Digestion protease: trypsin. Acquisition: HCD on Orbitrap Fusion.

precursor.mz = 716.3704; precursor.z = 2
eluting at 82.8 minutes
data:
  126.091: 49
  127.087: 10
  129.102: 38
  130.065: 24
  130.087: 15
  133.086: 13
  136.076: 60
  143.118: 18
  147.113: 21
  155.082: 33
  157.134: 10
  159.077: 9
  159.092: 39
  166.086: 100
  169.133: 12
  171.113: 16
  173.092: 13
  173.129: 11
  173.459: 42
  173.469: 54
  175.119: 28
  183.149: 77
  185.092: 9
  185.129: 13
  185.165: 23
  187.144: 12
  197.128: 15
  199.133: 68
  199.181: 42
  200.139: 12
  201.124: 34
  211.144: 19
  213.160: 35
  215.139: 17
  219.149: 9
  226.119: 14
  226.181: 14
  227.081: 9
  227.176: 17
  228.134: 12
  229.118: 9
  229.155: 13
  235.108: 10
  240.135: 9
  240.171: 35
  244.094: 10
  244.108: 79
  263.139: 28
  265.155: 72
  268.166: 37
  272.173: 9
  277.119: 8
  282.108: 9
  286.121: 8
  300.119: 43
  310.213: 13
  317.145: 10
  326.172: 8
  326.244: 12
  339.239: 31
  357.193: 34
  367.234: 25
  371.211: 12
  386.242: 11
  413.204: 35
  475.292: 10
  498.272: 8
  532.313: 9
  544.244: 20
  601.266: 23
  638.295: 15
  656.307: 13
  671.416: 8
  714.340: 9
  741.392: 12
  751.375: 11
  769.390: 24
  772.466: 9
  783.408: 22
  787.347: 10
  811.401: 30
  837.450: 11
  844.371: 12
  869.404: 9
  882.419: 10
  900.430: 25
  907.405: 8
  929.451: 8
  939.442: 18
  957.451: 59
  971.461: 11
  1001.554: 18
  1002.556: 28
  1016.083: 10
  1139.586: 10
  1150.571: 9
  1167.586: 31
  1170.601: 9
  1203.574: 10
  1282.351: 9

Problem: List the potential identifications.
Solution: WGLPSDLMGPIVF
Probability correct: 99%

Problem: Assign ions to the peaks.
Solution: 159.09 -> imm(W), 166.09 -> y(1), 244.11 -> b(2), 265.16 -> y(2), 268.17 -> int GLP, 282.11 -> int PSD-H2O, 286.12 -> int MGP, 300.12 -> int PSD, 310.21 -> int PIV, 357.19 -> b(3), 367.23 -> int GPIV, 413.20 -> int LPSD, 475.29 -> y(4), 532.31 -> y(5), 544.24 -> int PSDLM, 601.27 -> int PSDLMG, 638.30 -> b(6)-H2O, 656.31 -> b(6), 741.39 -> a(7), 751.38 -> b(7)-H2O, 769.39 -> b(7), 882.42 -> b(8)-H2O, 900.43 -> b(8), 929.45 -> a(9), 939.44 -> b(9)-H2O, 957.45 -> b(9), 1139.59 -> a(11), 1167.59 -> b(11)